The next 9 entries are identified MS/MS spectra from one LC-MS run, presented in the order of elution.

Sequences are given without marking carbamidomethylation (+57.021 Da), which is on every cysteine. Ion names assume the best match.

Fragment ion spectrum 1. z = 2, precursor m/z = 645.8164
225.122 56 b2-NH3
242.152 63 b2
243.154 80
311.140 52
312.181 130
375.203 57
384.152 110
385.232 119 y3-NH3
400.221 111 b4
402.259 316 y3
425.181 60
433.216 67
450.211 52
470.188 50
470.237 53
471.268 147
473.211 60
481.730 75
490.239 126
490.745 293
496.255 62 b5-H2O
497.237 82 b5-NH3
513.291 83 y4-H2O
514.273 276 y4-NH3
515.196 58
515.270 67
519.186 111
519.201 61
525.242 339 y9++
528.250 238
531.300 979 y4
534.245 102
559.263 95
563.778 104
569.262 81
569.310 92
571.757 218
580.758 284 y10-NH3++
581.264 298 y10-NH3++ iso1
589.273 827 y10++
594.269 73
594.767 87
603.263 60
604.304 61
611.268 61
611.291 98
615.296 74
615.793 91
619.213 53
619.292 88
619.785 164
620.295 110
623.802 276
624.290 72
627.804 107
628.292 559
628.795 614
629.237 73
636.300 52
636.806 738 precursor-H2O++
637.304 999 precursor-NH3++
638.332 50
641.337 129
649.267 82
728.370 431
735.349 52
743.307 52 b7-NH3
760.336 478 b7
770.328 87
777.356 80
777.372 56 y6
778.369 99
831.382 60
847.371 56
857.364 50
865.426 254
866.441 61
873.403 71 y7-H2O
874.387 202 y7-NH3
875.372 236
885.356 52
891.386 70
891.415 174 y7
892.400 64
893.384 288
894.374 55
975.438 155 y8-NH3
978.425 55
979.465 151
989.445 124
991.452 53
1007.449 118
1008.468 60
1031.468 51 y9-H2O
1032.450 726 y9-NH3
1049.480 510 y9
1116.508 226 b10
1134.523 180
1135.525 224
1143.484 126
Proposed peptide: LQGTNMDEARR 0.99
Chemical formula: C50H87N19O19S

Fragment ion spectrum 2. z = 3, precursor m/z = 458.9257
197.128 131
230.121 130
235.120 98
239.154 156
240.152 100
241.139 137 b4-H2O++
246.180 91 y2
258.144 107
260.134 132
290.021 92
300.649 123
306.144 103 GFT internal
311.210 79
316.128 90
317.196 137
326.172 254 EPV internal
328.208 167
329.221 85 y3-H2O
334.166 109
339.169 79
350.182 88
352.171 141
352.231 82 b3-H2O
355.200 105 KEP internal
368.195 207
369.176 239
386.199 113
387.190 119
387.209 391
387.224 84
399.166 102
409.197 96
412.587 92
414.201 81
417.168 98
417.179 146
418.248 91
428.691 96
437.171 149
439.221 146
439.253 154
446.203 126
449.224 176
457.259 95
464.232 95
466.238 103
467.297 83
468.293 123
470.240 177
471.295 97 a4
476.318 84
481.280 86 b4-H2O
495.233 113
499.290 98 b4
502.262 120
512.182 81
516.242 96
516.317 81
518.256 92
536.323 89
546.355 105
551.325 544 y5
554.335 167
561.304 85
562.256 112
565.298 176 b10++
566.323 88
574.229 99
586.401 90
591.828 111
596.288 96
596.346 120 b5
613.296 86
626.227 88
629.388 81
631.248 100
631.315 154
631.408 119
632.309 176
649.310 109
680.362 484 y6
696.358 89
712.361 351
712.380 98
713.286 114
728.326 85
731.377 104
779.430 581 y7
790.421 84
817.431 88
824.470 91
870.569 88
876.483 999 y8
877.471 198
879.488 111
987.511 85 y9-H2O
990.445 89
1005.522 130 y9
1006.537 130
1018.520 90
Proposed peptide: LQKEPVEGFTVK 0.99
Chemical formula: C63H103N15O19

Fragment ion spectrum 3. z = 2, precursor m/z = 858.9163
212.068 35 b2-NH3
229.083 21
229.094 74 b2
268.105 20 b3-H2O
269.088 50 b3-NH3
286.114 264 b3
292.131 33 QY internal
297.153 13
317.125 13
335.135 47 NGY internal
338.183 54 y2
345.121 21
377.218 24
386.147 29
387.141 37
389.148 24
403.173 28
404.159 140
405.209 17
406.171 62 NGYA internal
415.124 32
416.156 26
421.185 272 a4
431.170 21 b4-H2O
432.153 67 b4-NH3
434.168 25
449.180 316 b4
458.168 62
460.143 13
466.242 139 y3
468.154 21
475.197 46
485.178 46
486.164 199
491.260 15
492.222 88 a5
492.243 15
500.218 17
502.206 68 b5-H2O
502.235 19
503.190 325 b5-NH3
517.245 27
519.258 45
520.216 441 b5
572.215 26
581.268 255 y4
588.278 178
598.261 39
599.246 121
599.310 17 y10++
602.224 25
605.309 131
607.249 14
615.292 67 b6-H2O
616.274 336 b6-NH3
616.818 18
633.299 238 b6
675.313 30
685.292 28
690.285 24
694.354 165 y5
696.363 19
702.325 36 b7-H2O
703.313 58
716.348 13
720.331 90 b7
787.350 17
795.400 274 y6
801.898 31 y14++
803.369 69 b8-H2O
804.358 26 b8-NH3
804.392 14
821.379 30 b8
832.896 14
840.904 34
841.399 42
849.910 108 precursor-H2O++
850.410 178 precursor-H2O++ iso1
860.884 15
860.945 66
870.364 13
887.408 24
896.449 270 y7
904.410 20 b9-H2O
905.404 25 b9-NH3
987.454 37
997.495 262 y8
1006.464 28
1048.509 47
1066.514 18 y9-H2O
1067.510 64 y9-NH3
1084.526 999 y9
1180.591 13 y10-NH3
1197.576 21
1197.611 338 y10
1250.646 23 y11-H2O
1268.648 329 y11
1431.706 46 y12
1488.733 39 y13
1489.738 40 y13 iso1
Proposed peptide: NNGYAISTTTIDQYR 0.99
Chemical formula: C73H113N21O27

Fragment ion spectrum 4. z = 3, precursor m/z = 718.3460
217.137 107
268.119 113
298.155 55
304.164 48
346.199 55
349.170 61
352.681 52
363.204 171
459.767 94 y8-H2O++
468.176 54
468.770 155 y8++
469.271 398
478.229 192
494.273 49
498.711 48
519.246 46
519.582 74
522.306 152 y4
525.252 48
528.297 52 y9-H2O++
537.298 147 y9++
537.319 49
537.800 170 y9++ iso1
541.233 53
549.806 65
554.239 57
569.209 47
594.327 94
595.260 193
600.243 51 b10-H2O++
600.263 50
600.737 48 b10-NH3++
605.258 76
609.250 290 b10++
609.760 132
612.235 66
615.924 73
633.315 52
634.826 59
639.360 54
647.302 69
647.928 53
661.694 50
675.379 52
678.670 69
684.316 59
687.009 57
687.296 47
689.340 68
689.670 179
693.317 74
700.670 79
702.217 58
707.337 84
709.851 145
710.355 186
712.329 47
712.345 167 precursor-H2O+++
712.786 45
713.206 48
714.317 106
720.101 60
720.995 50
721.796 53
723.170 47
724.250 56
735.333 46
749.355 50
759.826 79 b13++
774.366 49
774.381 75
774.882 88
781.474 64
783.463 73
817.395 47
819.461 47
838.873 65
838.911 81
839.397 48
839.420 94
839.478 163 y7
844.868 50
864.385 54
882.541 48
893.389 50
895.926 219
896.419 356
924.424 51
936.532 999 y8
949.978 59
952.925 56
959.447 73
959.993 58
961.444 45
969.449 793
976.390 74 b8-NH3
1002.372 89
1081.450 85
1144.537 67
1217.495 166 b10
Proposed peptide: NKFDQECASHPGFLTVFR 0.90
Chemical formula: C96H141N27O28S

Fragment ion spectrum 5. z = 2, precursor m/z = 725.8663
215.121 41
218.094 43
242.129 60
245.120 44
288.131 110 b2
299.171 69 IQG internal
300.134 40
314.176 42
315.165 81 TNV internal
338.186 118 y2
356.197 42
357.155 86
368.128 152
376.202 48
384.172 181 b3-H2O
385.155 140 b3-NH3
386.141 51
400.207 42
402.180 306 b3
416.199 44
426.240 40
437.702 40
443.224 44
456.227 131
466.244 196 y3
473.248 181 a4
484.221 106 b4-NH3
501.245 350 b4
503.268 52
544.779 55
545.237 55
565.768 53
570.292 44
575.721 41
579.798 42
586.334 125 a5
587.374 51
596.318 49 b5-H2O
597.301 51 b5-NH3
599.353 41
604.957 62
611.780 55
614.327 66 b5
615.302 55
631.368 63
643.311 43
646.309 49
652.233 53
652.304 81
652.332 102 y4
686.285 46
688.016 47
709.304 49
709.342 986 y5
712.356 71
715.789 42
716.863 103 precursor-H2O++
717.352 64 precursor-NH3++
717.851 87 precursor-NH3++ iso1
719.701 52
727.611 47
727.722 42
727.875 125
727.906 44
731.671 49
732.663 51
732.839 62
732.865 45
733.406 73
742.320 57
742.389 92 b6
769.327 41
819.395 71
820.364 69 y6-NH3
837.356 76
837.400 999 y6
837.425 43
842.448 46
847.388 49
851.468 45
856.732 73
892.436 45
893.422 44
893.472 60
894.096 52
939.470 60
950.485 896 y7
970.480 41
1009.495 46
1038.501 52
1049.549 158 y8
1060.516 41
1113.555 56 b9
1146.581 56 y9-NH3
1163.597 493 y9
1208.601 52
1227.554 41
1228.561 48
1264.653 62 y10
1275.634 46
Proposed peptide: WTNVIQGWQYR 0.99
Chemical formula: C68H95N19O17

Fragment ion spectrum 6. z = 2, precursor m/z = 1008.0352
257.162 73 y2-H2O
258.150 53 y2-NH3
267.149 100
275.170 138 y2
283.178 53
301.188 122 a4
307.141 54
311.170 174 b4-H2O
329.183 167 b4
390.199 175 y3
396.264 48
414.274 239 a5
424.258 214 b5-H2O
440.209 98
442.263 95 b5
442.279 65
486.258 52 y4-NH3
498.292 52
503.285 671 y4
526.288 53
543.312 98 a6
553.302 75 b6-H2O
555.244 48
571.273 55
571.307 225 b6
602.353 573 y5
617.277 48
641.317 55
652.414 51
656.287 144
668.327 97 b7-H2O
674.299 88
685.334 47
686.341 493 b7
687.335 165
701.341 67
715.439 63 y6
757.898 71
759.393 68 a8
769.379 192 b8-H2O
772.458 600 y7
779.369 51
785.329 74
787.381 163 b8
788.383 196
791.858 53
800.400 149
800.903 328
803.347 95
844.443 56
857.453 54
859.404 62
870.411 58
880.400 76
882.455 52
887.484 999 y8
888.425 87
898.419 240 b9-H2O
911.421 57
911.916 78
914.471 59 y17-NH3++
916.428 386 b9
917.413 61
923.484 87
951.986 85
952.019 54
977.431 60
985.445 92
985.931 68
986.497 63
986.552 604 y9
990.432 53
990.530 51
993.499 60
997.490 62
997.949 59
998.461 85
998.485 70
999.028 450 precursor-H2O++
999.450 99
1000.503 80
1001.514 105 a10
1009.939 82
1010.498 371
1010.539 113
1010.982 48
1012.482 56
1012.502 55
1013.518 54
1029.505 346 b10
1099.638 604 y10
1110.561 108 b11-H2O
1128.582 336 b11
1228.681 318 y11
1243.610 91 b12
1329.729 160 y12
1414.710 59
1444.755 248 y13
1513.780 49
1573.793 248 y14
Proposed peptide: LGGTIEDTELVDGLVLDQK 0.99
Chemical formula: C87H147N21O33

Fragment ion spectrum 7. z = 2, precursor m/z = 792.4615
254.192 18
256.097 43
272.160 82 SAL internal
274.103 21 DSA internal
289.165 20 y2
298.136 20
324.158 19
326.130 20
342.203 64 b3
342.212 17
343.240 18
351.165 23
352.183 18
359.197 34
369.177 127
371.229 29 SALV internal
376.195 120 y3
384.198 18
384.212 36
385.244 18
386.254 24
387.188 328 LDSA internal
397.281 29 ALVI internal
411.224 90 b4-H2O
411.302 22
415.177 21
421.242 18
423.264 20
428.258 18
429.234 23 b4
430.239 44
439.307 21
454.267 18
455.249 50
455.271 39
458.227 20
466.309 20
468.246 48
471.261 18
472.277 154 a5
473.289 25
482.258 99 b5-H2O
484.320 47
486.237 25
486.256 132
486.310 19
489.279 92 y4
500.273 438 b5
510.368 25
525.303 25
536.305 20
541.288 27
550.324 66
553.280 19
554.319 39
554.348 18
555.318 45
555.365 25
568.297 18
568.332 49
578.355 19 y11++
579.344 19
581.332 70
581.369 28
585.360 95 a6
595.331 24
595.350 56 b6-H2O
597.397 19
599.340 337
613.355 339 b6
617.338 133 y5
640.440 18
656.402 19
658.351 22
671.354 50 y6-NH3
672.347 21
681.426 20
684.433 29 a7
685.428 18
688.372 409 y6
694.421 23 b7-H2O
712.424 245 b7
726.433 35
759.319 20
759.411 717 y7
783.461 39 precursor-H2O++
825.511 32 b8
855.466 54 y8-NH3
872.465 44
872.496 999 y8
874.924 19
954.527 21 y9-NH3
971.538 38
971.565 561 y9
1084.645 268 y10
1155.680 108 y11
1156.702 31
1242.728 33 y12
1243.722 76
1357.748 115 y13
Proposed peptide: ILDSALVIAAQLSNR 0.99
Chemical formula: C69H122N20O22

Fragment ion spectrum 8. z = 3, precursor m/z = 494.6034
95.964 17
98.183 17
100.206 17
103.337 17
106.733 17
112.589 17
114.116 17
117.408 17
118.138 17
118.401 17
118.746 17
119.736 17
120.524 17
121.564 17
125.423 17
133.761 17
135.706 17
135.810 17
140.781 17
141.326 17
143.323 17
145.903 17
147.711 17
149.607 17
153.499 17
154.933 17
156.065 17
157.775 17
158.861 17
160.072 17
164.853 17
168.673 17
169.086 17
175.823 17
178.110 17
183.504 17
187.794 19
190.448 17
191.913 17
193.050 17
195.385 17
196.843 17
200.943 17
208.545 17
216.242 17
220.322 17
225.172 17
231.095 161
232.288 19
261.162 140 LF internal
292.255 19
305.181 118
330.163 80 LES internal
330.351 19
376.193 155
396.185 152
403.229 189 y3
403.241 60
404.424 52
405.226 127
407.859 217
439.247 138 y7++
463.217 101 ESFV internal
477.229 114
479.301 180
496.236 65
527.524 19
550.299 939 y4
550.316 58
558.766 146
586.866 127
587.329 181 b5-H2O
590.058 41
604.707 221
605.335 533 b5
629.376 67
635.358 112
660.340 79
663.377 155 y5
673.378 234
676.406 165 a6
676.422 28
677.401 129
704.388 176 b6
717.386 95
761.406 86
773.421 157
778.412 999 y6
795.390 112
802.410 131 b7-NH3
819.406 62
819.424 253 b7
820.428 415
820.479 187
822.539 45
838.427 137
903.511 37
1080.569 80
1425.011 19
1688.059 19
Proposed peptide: KLESFVDLFLDR 0.85
Chemical formula: C69H108N16O20

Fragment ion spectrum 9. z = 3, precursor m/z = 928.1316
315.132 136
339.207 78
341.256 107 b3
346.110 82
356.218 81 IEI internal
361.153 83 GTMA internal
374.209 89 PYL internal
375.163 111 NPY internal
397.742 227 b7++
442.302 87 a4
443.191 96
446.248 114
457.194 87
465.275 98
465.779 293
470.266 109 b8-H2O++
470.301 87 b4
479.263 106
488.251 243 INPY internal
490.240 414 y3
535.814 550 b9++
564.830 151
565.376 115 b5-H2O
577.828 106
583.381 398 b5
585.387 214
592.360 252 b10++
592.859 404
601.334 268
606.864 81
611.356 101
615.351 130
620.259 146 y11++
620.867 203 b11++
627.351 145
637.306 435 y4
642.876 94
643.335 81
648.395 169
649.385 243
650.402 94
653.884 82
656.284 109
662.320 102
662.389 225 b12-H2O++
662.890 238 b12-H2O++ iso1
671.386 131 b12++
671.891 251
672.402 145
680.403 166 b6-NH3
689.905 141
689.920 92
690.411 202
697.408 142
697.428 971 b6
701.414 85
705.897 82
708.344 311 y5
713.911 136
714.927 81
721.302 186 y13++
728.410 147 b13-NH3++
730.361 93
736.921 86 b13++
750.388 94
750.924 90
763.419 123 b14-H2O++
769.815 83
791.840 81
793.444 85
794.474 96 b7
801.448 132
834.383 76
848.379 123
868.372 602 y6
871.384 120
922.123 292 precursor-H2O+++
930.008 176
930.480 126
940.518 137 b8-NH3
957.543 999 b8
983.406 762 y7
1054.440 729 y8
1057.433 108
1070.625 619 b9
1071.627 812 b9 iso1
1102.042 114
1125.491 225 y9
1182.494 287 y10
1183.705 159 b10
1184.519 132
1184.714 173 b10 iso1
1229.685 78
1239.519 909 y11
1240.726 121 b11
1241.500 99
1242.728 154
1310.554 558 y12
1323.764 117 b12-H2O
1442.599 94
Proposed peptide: KVIEINPYLLGTMAGGAADCAFWER 0.99
Chemical formula: C125H192N32O36S2

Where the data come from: Source organism: Adineta vaga. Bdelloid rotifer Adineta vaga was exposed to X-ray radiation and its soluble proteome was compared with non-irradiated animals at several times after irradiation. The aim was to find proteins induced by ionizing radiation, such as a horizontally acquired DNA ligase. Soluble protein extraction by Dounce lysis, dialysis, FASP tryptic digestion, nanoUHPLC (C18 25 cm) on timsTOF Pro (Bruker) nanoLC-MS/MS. Sample conditions: material: whole animal soluble protein extract. Digest: trypsin. Analysis was carried out on timsTOF Pro.